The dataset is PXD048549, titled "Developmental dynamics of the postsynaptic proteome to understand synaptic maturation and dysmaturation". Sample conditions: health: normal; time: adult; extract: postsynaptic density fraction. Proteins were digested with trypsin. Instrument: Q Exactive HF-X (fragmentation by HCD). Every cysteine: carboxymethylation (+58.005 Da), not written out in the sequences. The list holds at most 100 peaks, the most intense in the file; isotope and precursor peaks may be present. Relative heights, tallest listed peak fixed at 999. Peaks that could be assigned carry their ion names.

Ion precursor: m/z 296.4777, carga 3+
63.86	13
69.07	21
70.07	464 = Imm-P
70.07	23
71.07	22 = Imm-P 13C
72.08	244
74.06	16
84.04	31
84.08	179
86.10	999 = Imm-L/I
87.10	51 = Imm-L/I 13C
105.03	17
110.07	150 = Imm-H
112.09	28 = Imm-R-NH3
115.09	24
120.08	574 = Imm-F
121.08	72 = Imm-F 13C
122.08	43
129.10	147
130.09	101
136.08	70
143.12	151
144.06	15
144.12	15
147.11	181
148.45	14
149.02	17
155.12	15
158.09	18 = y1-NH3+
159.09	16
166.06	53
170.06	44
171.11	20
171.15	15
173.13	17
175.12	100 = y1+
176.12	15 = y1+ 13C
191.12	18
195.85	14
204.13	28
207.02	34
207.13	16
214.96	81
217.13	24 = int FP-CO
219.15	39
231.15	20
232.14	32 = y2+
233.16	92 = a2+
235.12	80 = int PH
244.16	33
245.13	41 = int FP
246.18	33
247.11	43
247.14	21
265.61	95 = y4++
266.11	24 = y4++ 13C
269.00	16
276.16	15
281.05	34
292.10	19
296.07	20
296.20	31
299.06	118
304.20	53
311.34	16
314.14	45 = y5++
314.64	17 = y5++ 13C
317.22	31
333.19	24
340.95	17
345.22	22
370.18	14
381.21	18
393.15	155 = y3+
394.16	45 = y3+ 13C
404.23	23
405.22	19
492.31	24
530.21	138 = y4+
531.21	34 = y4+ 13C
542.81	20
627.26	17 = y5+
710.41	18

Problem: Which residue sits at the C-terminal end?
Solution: Arginine (R)

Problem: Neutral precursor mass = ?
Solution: The m/z less the proton mass (1.00728), all multiplied by 3, is 886.411 Da.

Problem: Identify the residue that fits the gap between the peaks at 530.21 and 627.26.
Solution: Observed difference: 97.05. Matching residue: proline (P). Residue mass: 97.05.

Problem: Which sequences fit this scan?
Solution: LFPHCGR
ID confidence: 0.99
Also possible: -

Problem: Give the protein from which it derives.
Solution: V-type proton ATPase subunit d 1 (Atp6v0d1, P51863, Mus musculus), residues 240 to 246; it is shared, with other genes numbering 1.

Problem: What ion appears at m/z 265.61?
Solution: Identity of m/z 265.61: y4++ - the last 4 residues (HCGR), charge 2+.

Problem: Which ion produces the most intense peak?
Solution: The signal at m/z 86.10 is annotated Imm-L/I: the immonium ion of leucine or isoleucine.